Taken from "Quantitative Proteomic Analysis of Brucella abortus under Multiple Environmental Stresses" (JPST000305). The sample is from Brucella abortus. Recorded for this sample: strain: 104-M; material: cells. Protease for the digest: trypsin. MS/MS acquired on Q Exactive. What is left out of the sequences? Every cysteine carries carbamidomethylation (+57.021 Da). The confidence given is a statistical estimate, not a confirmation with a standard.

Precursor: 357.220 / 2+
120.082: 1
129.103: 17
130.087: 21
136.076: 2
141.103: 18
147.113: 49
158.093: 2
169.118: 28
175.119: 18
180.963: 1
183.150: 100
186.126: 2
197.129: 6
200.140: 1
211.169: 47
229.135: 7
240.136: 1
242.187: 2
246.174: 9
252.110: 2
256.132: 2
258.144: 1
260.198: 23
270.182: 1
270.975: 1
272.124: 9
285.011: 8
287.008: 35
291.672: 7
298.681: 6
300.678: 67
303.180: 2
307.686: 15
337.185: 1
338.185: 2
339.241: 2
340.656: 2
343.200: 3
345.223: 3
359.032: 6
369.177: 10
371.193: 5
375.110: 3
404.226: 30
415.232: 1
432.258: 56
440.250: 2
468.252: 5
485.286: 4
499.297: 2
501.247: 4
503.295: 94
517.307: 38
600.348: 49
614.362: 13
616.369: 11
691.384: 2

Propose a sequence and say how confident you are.
1) VPLTAGR [near certain]

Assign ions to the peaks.
158.093 is y1-NH3; 175.119 is y1; 197.129 is b2; 298.681 is y6-H2O++; 303.180 is y3; 307.686 is y6++; 404.226 is y4; 499.297 is y5-H2O; 517.307 is y5; 614.362 is y6

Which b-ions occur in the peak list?
b2.

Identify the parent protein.
peptidoglycan lytic exotransglycosylase (BruAb1_2050, Q57AI3), residues 280 to 286.

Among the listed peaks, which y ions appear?
y1, y3, y4, y5 and y6.